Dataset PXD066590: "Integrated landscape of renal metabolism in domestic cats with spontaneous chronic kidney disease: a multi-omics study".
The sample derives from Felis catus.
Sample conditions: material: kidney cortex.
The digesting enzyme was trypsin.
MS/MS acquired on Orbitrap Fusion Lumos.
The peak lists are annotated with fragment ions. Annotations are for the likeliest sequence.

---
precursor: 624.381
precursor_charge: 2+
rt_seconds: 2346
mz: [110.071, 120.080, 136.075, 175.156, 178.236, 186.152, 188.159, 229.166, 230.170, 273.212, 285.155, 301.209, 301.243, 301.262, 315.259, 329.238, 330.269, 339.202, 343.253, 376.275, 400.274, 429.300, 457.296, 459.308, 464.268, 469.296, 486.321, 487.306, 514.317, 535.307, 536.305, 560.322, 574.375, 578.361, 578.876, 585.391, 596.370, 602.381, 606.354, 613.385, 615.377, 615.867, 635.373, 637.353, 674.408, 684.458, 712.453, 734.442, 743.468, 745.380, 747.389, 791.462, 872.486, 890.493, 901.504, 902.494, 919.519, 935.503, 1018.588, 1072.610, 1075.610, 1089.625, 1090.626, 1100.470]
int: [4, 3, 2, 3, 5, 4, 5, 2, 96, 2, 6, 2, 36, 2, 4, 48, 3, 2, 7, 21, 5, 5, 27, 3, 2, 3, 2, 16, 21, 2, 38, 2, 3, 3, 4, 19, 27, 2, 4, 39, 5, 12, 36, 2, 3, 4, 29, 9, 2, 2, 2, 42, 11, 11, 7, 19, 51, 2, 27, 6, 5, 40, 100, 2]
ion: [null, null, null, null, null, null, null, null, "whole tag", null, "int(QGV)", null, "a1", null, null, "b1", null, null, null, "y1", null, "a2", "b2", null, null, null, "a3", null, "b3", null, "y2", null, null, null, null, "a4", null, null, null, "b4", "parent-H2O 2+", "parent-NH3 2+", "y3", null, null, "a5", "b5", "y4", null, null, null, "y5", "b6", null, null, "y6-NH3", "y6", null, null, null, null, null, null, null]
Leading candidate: [TMT6plex]-VQGVVC[Carbamidomethyl]K[TMT6plex]
ID confidence: very strong, 99%
Modifications: a TMT 6/10/11-plex tag on the N-terminus, carbamidomethylation on C6 and a TMT 6/10/11-plex tag on K7; Molecular formula: C49[13C]8H100N12[15N]2O14S; Theoretical neutral mass: 1246.7473 Da; Share of listed intensity explained: 63%; Cleavages seen: 6 of 6; Taxon: Felis catus; Residues the ladder does not order: none